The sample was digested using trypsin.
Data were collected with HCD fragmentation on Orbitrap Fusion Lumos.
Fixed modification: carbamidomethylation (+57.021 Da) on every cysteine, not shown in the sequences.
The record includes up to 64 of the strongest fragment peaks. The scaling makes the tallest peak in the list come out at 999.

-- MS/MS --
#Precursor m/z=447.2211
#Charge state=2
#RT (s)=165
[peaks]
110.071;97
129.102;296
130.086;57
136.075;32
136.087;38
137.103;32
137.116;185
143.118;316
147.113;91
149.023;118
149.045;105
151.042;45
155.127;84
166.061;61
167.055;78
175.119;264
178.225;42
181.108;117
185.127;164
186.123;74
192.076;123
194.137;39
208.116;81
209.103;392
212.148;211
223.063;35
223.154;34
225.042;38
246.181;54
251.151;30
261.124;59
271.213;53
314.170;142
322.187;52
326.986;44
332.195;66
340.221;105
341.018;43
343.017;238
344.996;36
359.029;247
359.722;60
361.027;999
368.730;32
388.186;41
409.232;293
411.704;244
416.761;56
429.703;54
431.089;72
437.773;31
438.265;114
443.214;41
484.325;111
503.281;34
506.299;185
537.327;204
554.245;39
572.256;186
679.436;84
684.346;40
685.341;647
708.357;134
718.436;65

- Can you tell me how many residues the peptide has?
  The peptide is 7 residues long.

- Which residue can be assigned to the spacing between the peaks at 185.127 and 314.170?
  They sit 129.043 apart, and that matches glutamate (E) (residue mass 129.043).

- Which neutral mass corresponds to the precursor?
  (m/z − 1.00728) × 2 = 892.428 Da.

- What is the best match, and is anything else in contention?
  HAEELER[Label:13C(6)15N(4)]
Match confidence: fairly high

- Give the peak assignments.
  * 685.341 = y5
* 209.103 = b2
* 185.127 = y1
* 314.170 = y2
* 181.108 = a2
* 110.071 = imm H

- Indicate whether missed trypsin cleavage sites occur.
  The peptide contains none.

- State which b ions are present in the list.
  b2.

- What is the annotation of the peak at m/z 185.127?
  The identity of the m/z 185.127 peak is y1: the last residue (R), charge 1+.